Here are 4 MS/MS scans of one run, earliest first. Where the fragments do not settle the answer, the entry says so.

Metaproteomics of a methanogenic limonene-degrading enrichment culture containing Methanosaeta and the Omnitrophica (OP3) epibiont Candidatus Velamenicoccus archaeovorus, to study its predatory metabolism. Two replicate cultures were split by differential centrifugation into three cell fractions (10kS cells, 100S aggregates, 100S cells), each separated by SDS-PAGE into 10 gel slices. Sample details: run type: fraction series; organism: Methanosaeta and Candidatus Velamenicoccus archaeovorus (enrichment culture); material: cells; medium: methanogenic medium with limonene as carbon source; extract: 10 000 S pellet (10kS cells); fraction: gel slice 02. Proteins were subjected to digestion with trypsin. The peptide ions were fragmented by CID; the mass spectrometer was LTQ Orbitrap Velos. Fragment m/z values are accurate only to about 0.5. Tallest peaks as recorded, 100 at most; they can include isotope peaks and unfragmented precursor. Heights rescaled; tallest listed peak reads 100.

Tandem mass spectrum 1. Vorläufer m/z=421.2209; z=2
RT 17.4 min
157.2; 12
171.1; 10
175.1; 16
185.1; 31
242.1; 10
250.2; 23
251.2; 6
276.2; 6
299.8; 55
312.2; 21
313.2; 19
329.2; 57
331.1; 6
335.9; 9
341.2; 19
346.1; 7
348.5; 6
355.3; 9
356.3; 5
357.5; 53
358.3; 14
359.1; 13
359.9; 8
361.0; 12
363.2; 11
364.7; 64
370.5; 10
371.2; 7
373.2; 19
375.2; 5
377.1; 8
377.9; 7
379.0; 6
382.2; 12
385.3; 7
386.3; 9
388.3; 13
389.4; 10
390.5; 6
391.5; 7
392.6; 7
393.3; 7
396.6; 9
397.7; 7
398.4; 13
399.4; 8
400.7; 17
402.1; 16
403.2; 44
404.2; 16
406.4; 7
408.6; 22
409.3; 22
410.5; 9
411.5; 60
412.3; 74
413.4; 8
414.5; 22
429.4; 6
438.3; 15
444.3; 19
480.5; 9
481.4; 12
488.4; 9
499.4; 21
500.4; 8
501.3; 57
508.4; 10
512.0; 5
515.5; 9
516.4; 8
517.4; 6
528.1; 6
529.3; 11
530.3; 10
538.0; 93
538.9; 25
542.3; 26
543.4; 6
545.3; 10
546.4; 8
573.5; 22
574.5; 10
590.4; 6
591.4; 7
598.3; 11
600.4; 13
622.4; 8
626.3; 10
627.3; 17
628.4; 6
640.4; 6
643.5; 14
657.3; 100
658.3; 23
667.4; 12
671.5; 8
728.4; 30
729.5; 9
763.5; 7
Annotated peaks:
175.1 → y1
312.2 → y2
542.3 → y4
657.3 → y5
329.2 → y5(2+)
728.4 → y6
364.7 → y6(2+)
185.1 → b2
667.4 → b6
393.3 → y3-H2O
640.4 → y5-NH3
157.2 → a2 or y1-H2O
412.3 → precursor-H2O(2+)
543.4 → y4 M+1
658.3 → y5 M+1
729.5 → y6 M+1
Peptide call: IADMVHR, 0.85

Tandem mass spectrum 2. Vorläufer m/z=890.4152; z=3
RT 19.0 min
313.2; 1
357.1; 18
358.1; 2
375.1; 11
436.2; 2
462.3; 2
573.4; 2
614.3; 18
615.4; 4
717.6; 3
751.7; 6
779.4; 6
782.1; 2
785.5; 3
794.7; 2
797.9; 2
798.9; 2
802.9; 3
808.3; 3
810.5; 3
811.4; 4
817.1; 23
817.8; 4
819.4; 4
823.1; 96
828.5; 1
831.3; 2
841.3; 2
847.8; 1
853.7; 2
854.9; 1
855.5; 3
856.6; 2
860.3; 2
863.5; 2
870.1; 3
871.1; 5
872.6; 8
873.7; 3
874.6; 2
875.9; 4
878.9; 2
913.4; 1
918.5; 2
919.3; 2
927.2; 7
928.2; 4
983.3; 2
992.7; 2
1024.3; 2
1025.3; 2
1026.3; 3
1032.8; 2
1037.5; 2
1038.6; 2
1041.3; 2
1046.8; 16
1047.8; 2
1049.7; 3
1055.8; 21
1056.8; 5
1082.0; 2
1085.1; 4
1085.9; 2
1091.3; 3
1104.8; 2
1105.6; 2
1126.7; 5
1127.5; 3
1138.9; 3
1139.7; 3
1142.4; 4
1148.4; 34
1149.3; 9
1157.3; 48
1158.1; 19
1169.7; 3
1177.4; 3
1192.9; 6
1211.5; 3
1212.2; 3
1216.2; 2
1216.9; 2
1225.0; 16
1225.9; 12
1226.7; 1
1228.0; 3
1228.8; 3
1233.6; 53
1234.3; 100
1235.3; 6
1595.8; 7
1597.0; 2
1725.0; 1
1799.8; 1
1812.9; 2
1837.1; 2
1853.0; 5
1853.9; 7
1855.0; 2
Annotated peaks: none
Peptide call: unassigned

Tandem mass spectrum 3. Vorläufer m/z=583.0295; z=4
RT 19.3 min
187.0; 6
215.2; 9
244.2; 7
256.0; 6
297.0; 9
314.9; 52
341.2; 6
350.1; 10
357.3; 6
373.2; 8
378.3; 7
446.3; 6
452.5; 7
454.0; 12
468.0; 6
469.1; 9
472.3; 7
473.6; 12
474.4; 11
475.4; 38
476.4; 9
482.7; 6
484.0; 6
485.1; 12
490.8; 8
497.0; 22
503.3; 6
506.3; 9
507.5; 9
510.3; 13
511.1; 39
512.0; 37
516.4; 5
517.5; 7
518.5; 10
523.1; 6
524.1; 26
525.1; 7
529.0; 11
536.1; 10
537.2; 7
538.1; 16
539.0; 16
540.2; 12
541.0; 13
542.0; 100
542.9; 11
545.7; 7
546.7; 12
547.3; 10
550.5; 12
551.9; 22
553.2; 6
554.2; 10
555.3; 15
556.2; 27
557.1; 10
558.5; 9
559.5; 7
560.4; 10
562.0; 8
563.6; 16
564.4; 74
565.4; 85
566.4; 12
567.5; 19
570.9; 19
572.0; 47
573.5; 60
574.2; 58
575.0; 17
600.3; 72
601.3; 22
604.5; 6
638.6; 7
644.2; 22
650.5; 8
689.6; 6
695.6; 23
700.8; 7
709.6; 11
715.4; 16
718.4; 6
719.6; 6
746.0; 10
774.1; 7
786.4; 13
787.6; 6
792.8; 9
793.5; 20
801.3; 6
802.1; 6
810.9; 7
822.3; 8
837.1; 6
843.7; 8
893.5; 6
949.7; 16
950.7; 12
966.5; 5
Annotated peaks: none
Peptide call: unassigned

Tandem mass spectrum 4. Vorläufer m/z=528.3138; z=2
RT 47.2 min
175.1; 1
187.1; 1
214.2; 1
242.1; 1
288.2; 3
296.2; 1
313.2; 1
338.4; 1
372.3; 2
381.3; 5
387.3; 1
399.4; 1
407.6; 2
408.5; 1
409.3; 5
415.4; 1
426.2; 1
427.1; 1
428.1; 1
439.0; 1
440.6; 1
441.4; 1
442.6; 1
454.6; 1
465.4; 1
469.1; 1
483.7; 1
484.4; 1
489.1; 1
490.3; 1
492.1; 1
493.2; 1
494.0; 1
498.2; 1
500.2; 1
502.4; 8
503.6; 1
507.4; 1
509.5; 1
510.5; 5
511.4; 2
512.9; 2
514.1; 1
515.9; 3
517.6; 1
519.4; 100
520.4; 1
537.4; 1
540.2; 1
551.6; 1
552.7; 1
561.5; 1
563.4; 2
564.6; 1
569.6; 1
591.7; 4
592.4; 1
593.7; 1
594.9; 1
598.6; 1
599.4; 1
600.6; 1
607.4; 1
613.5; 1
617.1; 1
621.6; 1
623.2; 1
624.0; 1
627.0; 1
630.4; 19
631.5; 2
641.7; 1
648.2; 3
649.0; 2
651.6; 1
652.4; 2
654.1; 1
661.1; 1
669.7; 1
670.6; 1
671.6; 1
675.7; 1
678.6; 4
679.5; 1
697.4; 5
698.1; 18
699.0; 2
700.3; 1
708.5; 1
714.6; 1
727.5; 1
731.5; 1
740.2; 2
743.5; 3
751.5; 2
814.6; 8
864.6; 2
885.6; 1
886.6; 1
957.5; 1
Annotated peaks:
288.2 → y2
502.4 → y4
630.4 → y5
743.5 → y6
372.3 → y6(2+)
814.6 → y7
409.3 → b4-NH3
652.4 → b6-NH3
751.5 → b7-NH3
519.4 → precursor-H2O(2+)
631.5 → y5 M+1
Peptide call: QLAIQDVIR, 0.99